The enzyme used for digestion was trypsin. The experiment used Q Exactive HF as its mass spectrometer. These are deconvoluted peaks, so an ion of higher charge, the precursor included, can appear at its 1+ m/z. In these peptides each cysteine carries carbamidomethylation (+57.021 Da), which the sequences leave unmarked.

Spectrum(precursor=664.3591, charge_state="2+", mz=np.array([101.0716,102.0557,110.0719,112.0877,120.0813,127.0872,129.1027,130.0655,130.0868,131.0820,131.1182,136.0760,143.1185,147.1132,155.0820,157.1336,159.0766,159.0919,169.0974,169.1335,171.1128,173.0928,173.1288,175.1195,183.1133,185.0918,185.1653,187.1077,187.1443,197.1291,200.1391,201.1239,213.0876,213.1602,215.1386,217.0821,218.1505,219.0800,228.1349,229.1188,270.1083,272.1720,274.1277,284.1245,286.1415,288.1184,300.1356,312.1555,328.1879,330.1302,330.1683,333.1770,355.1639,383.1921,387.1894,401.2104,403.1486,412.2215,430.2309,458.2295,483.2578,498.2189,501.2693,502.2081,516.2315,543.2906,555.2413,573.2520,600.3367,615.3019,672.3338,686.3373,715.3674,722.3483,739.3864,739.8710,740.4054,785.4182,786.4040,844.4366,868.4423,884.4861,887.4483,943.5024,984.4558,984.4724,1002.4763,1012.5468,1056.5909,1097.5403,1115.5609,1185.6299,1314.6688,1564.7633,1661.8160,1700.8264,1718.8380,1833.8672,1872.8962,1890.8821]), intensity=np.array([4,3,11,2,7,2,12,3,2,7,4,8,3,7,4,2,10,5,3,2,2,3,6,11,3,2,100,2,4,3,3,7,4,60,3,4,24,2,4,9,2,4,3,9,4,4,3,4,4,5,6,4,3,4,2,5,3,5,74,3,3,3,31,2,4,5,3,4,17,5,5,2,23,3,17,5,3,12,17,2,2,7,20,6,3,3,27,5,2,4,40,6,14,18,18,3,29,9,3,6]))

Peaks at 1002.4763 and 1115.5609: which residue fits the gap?
The interval measures 113.0846 and matches leucine or isoleucine (L/I), residue mass 113.0841.

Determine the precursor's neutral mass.
1326.704 Da, calculated as (m/z − 1.00728) × 2.

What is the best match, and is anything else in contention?
- LVLDTADVAPDAK, 99%

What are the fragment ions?
a2	185.17
y4	430.23
b2	213.16
y11	1115.56
y5	501.27
y10	1002.48
y2	218.15
y7	715.37
y9	887.45
y6	600.34
y8	786.40
y1-H2O	129.10
int LD	229.12
int APD	284.12
y1	147.11
y2-NH3	201.12
int LDT	330.17
y4-H2O	412.22
int ADV	286.14
int LDT-H2O	312.16
int DT	217.08
int DTA	288.12
int PD	213.09
int VLD	328.19
int DVAP	383.19
y11-H2O	1097.54
int TA-H2O	155.08
y3	333.18
int DTAD	403.15
int TA	173.09
y2-H2O	200.14
int AP	169.10
y5-H2O	483.26
int VA-CO	143.12
int APDA	355.16
y1-NH3	130.09
int PD-CO	185.09
int TADV	387.19
int DTA-H2O	270.11
int VA	171.11

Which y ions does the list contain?
y1, y2, y3, y4, y5, y6, y7, y8, y9, y10 and y11.